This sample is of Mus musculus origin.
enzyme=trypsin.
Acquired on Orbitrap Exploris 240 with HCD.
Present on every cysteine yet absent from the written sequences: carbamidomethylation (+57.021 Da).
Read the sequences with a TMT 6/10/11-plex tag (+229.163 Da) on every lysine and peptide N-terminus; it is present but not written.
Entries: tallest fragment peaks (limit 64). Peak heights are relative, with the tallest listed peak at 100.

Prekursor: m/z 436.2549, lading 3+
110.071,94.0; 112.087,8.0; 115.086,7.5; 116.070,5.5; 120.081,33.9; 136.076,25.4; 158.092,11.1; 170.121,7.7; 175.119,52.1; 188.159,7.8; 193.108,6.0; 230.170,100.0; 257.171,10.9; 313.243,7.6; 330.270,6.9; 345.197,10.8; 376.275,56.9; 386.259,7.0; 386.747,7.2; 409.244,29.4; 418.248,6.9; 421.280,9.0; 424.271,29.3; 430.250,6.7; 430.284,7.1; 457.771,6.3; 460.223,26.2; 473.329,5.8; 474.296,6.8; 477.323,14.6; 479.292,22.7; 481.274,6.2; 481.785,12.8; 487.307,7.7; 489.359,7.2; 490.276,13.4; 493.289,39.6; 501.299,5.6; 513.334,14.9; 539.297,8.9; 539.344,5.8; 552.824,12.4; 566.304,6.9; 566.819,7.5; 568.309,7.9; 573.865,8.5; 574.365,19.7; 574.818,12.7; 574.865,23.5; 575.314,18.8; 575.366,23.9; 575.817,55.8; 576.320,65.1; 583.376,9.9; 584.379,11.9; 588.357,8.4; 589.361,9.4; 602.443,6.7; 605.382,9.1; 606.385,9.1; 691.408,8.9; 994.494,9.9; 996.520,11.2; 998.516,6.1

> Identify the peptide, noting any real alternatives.
DDKPAFR
Reliability: very strong

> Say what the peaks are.
immonium R-17 (112.087) | immonium F (120.081) | y1-17 (158.092) | y1 (175.119) | cleaved tag (230.170) | b1 (345.197) | b3^2+ (409.244) | y5^2+ (424.271) | parent-18^3+ (430.250) | b4^2+ (457.771) | b2 (460.223) | y6^2+ (481.785) | y4 (490.276) | b5^2+ (493.289) | b6^2+ (566.819)

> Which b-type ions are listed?
b1, b2, b3, b4, b5 and b6.